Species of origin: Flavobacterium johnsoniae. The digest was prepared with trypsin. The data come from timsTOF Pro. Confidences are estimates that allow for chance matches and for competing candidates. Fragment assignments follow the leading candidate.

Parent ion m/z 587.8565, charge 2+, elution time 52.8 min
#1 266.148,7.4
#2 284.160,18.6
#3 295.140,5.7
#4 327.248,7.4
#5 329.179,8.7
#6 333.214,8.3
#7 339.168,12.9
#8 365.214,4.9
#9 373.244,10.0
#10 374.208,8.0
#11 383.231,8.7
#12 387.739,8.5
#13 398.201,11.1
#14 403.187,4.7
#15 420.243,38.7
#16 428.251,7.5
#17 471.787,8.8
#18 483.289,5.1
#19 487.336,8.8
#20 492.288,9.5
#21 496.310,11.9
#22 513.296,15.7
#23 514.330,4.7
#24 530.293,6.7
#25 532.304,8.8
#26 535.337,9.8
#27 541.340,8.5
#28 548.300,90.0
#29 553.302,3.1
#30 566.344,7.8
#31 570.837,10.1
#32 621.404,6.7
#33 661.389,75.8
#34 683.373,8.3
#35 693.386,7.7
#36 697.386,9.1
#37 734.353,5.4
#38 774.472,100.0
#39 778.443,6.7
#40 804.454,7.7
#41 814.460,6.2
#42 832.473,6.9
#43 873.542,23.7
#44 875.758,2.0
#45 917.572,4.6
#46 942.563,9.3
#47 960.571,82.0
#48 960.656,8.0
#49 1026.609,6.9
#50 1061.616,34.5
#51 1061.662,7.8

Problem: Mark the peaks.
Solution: y3 333.214, y4 420.243, y6 548.300, y7 661.389, y8 774.472, y8(2+) 387.739, y9 873.542, y10 960.571, y11 1061.616, b5 514.330, y6-H2O 530.293, y10-H2O 942.563, y10-H2O(2+) 471.787, b3-H2O 284.160, b4-H2O 383.231, b5-H2O 496.310, int IGAS 329.179

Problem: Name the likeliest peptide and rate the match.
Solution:
  ITSVLIGASSVK (high)

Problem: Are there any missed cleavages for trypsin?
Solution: It has none.

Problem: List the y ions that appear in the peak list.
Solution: y3, y4, y6, y7, y8, y9, y10 and y11.

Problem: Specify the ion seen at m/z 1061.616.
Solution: Peak m/z 1061.616 -> y11: the last 11 residues (TSVLIGASSVK), charge 1+.